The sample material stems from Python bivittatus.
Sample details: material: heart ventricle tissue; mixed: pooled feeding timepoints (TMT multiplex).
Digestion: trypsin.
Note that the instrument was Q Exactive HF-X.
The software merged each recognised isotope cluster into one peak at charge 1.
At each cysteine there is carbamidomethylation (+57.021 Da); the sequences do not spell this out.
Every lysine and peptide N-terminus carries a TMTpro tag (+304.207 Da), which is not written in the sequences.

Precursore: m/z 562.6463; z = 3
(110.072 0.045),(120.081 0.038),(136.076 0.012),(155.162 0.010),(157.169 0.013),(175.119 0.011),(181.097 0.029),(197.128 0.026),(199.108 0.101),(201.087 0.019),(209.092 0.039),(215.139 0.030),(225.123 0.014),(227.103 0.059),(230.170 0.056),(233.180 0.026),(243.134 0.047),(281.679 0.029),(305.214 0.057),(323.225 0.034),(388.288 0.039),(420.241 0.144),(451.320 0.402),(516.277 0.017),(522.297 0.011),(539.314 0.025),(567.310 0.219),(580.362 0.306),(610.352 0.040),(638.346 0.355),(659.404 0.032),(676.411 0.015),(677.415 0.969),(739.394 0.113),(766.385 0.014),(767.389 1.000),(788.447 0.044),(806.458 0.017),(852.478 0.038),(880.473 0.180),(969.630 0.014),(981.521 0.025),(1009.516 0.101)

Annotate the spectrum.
{"y1 +K": 451.320, "y2 +E": 580.362, "y3 +P": 677.415, "y4 +E": 806.458, "b1 +D": 420.241, "b2 +F": 567.310, "b3 +A": 638.346, "b4 +E": 767.389, "b5 +L": 880.473, "b6 +E": 1009.516, "y2-H2O++": 281.679, "y3-H2O": 659.404, "y4-H2O": 788.447, "y6-NH3++": 516.277, "a2": 539.314, "a3": 610.352, "a4": 739.394, "a5": 852.478, "a6": 981.521, "internal EP-CO": 199.108, "internal AE": 201.087, "internal EP-H2O": 209.092, "internal EL-CO": 215.139, "internal EL-H2O": 225.123, "internal EP": 227.103, "internal EL": 243.134, "imm(F)": 120.081, "whole tag": 305.214}

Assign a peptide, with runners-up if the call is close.
DFAELEPEK (confidence 99%)

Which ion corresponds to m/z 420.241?
m/z 420.241: b1, the first residue (D), charge 1+.

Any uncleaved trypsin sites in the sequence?
It has none.